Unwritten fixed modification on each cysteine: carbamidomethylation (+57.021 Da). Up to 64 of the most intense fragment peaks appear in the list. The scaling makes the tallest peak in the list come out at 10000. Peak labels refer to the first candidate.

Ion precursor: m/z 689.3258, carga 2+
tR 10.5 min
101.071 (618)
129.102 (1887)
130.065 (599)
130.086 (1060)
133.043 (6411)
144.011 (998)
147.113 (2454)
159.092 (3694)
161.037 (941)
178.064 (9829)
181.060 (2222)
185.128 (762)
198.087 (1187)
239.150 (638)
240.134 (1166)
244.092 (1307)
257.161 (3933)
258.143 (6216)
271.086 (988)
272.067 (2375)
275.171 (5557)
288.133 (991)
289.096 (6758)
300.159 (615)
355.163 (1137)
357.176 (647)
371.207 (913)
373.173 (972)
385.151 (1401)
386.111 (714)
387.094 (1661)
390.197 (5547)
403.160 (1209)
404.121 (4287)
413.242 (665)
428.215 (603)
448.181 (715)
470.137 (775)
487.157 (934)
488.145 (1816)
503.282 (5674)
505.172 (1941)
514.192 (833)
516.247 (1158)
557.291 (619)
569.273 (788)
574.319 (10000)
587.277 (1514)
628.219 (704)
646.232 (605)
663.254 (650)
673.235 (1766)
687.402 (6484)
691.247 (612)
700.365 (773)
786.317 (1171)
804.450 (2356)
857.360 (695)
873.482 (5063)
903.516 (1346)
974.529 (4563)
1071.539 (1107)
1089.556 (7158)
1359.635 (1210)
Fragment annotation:
101.071	Imm-Q
129.102	y1-H2O
130.086	y1-NH3
133.043	a1
147.113	y1
159.092	Imm-W
185.128	LA internal
244.092	QD internal
257.161	y2-H2O
258.143	y2-NH3
271.086	b2-H2O
272.067	b2-NH3
275.171	y2
288.133	TW internal
289.096	b2
357.176	LDQ internal
371.207	WLA internal
373.173	y3-NH3
385.151	DTW-H2O internal
386.111	b3-H2O
387.094	b3-NH3
390.197	y3
403.160	DTW internal
404.121	b3
413.242	LALD internal
428.215	ALDQ internal
487.157	b4-H2O
488.145	b4-NH3
503.282	y4
505.172	b4
516.247	DTWL internal
557.291	y5-NH3
574.319	y5
663.254	a5
673.235	b5-H2O
687.402	y6
691.247	b5
786.317	b6-H2O
857.360	b7-H2O
873.482	y7
974.529	y8
1071.539	y9-H2O
1089.556	y9
Proposed peptides:
#1 CQDTWLALDQK - very strong, 99%
Mods: only the fixed ones
Calculated mass: 1376.6395 Da
Precursor mass error: -1.7 ppm
Matched intensity: 79%
Backbone bonds with an ion: 9 of 10
Residues whose order the peaks leave open: C1-Q2

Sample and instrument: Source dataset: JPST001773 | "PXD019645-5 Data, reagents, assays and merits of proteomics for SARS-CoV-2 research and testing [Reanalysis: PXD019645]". For digestion, trypsin was used. What were the spectra measured on? Orbitrap Fusion Lumos.